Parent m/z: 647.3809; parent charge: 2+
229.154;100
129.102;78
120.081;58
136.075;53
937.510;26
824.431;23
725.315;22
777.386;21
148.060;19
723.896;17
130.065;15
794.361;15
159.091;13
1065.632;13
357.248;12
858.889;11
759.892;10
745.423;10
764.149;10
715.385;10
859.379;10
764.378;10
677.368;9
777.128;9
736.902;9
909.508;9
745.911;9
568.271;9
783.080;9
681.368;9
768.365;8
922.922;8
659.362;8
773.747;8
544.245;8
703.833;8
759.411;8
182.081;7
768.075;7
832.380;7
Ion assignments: y2+ +PL = 229.154 | y3+ +K = 357.248 | b6+ = 677.368 | b7+ +F = 824.431 | b8+ +I = 937.510 | b6-H2O+ = 659.362 | imm. F = 120.081 | imm. Y = 136.075
Suggested sequence: KQSGLYFIKPL
Confidence: 90%
Modifications: none; Chemical formula: C63H100N14O15; Monoisotopic mass: 1292.7493 Da; Precursor mass error: -1.6 ppm; Bonds covered: 4 of 10; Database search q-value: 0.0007; Protein: Fibrinogen gamma chain (FGG, P02679)

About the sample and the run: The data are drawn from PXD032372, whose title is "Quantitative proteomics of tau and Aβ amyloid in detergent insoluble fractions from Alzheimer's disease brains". Organism of origin: Homo sapiens. Conditions of this sample: material: frontal cortex; clinical group: Alzheimer's disease. Digestion was done with Lys-N. How were the spectra acquired? On Orbitrap Eclipse, using HCD.